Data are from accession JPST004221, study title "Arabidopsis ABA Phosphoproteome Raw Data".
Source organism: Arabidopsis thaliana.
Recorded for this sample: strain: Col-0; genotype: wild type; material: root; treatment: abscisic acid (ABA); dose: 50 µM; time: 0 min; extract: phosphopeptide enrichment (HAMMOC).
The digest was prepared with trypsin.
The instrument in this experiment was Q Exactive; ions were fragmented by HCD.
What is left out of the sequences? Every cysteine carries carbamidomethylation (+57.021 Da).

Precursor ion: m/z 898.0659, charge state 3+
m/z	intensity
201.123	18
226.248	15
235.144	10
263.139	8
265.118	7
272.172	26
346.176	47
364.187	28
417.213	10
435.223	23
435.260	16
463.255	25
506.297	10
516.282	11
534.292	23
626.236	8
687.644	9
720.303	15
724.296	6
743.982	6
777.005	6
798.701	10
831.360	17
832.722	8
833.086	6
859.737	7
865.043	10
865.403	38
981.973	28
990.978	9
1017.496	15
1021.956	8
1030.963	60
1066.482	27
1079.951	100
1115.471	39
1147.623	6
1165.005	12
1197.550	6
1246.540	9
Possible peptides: {"VTYVAPPRPPS[+79.9663]PVHEGSEEGSS[+79.9663]PR": "likely", "VTYVAPPRPPS[+79.9663]PVHEGSEEGS[+79.9663]SPR": "unlikely"}
Fragment matches (top candidate):
| m/z | ion |
|---|---|
| 1079.951 | y19^2+ |
| 1030.963 | y19-H3PO4^2+ |
| 346.176 | b3-H2O |
| 1115.471 | y20^2+ |
| 865.403 | precursor-H3PO4^3+ |
| 364.187 | b3 |
| 1066.482 | y20-H3PO4^2+ |
| 272.172 | y2 |
| 463.255 | b4 |
| 435.223 | TYVA internal |
| 534.292 | b5 |
| 201.123 | b2 |
| 831.360 | y22^3+ |
| 435.260 | a4 |
| 1165.005 | y21^2+ |
| 516.282 | b5-H2O |
| 235.144 | YV-CO internal |
| 865.043 | y23^3+ |
| 506.297 | a5 |
| 1246.540 | y22^2+ |
| 263.139 | YV internal |
| 626.236 | y11^2+ |
| 265.118 | TY internal |
| 1197.550 | y22-H3PO4^2+ |
| 1147.623 | b11-H3PO4 |
| 777.005 | y21^3+ |
| 724.296 | y13^2+ |